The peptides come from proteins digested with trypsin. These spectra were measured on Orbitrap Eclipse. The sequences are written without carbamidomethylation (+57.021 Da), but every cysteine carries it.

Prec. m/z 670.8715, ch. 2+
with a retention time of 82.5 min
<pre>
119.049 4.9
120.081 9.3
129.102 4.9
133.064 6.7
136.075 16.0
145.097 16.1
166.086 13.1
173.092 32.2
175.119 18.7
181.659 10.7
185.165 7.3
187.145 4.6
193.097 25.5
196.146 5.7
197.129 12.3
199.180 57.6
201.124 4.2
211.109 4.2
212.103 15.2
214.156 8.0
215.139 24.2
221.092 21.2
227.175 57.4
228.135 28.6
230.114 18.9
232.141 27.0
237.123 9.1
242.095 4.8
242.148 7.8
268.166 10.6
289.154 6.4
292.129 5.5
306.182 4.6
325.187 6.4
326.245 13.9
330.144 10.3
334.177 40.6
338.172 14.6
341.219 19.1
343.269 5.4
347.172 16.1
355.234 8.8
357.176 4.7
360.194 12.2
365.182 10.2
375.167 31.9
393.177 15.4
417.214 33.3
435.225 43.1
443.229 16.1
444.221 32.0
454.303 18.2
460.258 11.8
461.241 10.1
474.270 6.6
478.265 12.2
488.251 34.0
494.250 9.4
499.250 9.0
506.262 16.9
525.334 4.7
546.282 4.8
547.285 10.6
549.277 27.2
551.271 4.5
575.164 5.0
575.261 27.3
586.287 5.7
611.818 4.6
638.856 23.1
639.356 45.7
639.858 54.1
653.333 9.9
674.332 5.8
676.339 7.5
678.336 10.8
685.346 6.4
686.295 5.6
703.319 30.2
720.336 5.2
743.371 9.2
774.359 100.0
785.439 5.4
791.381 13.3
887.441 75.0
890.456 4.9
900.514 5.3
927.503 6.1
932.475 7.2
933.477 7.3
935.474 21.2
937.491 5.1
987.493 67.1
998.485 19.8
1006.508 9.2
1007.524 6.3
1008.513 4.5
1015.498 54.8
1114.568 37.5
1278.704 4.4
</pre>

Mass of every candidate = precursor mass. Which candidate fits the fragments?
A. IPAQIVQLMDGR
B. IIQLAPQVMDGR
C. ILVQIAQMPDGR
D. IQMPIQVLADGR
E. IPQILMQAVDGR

Answer: C

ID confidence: secure, 99%
Assignments:
mz,ion
175.119,y1
199.180,a2
227.175,b2
232.141,y2
326.245,b3
330.144,y3-NH3
341.219,internal LVQ
444.221,y4
454.303,b4
499.250,y9-H2O++
549.277,y10-NH3++
575.261,y5
686.295,y6-NH3
703.319,y6
774.359,y7
887.441,y8
1015.498,y9
1114.568,y10